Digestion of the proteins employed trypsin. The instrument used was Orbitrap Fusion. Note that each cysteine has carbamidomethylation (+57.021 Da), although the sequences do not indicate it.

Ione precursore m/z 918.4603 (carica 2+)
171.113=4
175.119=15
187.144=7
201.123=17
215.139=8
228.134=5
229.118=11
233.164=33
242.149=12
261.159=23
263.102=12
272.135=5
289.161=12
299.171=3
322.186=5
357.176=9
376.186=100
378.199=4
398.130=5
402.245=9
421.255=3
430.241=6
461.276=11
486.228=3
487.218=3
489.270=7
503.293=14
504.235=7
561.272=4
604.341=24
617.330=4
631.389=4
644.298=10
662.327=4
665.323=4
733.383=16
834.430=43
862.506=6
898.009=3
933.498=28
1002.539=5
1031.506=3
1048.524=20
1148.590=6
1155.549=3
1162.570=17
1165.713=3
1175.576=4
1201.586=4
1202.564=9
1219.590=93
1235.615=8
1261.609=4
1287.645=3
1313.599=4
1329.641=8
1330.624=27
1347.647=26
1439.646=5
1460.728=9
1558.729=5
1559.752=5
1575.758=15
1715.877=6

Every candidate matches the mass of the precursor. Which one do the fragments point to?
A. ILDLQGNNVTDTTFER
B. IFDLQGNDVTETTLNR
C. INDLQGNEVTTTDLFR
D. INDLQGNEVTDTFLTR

IFDLQGNDVTETTLNR, listed as B. Number of matched b and y ions: 1 for A, 18 for B, 3 for C and 2 for D.

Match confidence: firm, 99%
Fragment matches:
ion	m/z
y1	175.119
int TL-CO	187.144
int VT	201.123
int TL	215.139
int LN	228.134
int DL	229.118
a2	233.164
int LQ	242.149
b2	261.159
int FD	263.102
y2-NH3	272.135
y2	289.161
int LQG	299.171
int DLQ	357.176
b3	376.186
y3	402.245
a4	461.276
b4	489.270
y4	503.293
y5	604.341
b5	617.330
y12-H2O²⁺	665.323
y6	733.383
y7	834.430
y8	933.498
y9-NH3	1031.506
y9	1048.524
y10	1162.570
y11-H2O	1201.586
y11-NH3	1202.564
y11	1219.590
y12-H2O	1329.641
y12-NH3	1330.624
y12	1347.647
y13	1460.728
y14-NH3	1558.729
y14	1575.758